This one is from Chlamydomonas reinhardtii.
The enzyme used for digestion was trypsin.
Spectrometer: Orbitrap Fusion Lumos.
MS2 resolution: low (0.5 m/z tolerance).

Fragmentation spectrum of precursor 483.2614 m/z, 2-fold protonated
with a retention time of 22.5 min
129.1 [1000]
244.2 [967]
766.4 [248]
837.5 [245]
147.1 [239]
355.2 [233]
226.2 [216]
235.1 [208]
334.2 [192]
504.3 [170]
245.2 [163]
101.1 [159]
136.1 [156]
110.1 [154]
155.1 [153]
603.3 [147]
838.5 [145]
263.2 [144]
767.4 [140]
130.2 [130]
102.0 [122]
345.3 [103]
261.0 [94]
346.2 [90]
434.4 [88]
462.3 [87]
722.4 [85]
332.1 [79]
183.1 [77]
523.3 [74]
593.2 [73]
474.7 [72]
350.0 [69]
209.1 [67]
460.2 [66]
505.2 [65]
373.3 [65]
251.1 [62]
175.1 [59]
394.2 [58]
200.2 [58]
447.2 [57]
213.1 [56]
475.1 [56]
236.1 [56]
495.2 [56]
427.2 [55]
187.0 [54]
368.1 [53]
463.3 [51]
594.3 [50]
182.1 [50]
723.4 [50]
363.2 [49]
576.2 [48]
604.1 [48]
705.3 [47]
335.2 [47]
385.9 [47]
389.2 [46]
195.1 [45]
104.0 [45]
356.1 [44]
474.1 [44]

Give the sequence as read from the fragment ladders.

Precursor m/z = 483.2614, charge = 2+, neutral mass = 964.508 Da.

y series from the C-terminal end, starting value H2O + H+ (19.018):
y1 147.1: +128.1 = K/Q
y2 244.2: +97.1 = P
y3 373.3: +129.1 = E
y4 504.3: +131.0 = M
y5 603.3: +99.0 = V
y6 766.4: +163.1 = Y
y7 837.5: +71.1 = A
Last y ion to MH+: 128.0 = K/Q

b fragments, read from the N-terminus, starting with one proton (1.007):
b2 200.2: +199.2 = possibly A + K/Q (order not shown)
b3 363.2: +163.0 = Y
b4 462.3: +99.1 = V
b5 593.2: +130.9 = M
b6 722.4: +129.2 = E
From the last b ion up to MH+ less water: 225.1 = possibly K/Q + P (order not shown)

So the match is KAYVMEPK, and its mass works out to 964.505 Da. Caveat: nothing in these steps tells K from Q.

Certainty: 0.99
Peak labels:
147.1: y1
244.2: y2
373.3: y3
504.3: y4
603.3: y5
766.4: y6
837.5: y7
200.2: b2
363.2: b3
462.3: b4
593.2: b5
722.4: b6
129.1: y1-H2O
226.2: y2-H2O
355.2: y3-H2O
182.1: b2-H2O
183.1: b2-NH3
345.3: b3-H2O
576.2: b5-NH3
705.3: b6-NH3
101.1: a1
104.0: immonium M
136.1: immonium Y
356.1: y3-H2O iso1
505.2: y4 iso1
604.1: y5 iso1
723.4: b6 iso1
767.4: y6 iso1
838.5: y7 iso1